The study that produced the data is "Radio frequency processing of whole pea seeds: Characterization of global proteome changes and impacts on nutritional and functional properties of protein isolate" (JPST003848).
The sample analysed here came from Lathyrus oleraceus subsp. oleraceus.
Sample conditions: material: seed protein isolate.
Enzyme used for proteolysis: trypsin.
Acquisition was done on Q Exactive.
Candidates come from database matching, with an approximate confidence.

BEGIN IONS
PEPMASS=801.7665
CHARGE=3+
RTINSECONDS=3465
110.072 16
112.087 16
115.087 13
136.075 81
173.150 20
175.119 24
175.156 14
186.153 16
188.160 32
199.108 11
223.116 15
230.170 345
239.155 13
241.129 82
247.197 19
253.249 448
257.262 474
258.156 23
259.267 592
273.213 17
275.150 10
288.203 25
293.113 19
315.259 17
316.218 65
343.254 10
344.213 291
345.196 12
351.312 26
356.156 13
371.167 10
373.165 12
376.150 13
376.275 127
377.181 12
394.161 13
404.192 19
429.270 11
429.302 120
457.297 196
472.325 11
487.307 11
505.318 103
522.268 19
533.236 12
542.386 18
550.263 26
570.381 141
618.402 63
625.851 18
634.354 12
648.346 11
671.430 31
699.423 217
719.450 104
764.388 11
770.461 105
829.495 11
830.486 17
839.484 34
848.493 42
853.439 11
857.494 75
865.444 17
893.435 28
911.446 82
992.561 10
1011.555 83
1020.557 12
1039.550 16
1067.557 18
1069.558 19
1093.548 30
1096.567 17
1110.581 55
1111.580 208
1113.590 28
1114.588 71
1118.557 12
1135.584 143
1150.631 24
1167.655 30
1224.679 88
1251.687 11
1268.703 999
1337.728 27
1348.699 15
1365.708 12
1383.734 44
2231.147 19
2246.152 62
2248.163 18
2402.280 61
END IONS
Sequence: (+229.16)-NILEASYN(+0.98)TRYETIEK(+229.16) (confidence 99%)
Chemical formula: C101[13C]8H173N23[15N]2O35 | Monoisotopic mass: 2402.2735 Da | Mass error: +1.7 ppm | Matched intensity: 56% | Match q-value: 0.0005 | Neutral mass: 2402.278 Da | Residues whose order the peaks leave open: none
Assigned peaks: y1 376.275, y2 505.318, y3 618.402, y4 719.450, y5 848.493, y6 1011.555, y7 1167.655, y8 1268.703, y9 1383.734, b1 344.213, b2 457.297, b3 570.381, b4 699.423, b5 770.461, b6 857.494, b7 1020.557, b8 1135.584, y2-H2O 487.307, y5-H2O 830.486, y7-NH3 1150.631, y8-NH3 1251.687, y8-H2O++ 625.851, b6-H2O 839.484, b8-NH3 1118.557, a1 316.218, a2 429.302, a3 542.386, a4 671.430, a6 829.495, a7 992.561, internal TR 258.156, internal YE 293.113, internal YET-H2O 376.150, internal YET 394.161, internal TRYE 550.263, imm. R-NH3 112.087, imm. Y 136.075, intact tag 230.170